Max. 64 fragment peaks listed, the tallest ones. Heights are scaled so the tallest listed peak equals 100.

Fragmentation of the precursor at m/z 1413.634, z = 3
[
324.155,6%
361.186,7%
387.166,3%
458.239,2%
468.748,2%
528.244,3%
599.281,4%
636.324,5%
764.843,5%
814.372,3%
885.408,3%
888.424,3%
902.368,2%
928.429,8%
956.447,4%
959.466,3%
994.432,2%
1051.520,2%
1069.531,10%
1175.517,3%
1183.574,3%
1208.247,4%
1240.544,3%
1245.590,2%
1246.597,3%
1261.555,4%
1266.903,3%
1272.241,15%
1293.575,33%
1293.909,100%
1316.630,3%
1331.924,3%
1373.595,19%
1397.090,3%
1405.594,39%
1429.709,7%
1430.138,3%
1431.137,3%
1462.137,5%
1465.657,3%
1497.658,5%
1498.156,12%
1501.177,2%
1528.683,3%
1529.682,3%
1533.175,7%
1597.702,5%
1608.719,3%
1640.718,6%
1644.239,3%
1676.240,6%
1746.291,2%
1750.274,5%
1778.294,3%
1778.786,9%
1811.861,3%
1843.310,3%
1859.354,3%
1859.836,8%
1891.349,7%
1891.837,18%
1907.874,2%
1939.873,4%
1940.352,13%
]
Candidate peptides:
* VFNPPEGFASQAAIPSM[+15.9949]EAYQALC[+57.0215]DEAERDYEGFWAR [90%]
PTMs: oxidation on M17 and carbamidomethylation on C24
Chemical formula: C188H268N48O61S2
Theoretical neutral mass: 4237.8786 Da
Bonds covered: 15 of 36
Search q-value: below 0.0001
From protein: Acetyl-coenzyme A synthetase (acsA, P31638)
Location: 13-49
Precursor neutral mass: 4237.880 Da
Order taken from the database: V1-N3, P5-E6, G7-F8, S10-Q11, P15-E18, A19-Q21, A22-L23, C24-D25, E26-D30, Y31-E32, G33-R37
Identified fragments:
ion	m/z
internal-PPE	324.155
b3	361.186
b4	458.239
internal-PPEGF	528.244
internal-PPEGFA	599.281
y5	636.324
y12^2+	764.843
b8	888.424
y14^2+	902.368
y7	928.429
b9	959.466
y16^2+	994.432
y19^2+	1175.517
b12	1245.590
b12 isotope	1246.597
y34^3+	1293.575
y34^3+ isotope	1293.909
b13	1316.630
y23-CH4SO^2+	1373.595
y23-NH3^2+	1397.090
y23^2+	1405.594
b14	1429.709
y24-CH4SO^2+	1430.138
y24^2+	1462.137
y25-CH4SO^2+	1465.657
y25^2+	1497.658
y25^2+ isotope	1498.156
y26-CH4SO^2+	1501.177
y12	1528.683
y12 isotope	1529.682
y26^2+	1533.175
y28-CH4SO^2+	1608.719
y28^2+	1640.718
y29-CH4SO^2+	1644.239
y29^2+	1676.240
y31-CH4SO^2+	1746.291
y31^2+	1778.294
y31^2+ isotope	1778.786
y33^2+	1891.349
y33^2+ isotope	1891.837
y34^2+	1939.873

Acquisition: The origin of the sample is Cupriavidus necator H16. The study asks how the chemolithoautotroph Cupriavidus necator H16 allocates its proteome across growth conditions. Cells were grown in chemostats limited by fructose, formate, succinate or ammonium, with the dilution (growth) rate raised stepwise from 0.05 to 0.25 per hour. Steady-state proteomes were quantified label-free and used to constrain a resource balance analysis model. Sample conditions: strain: H16 (DSM 428); genome: GCA_000009285.2; material: whole cells; setting: chemostat steady state; medium: minimal medium, ammonium limitation (fructose carbon source); dilution rate: 0.25 per hour. Proteins were digested with trypsin. Acquisition: HCD on Q Exactive HF.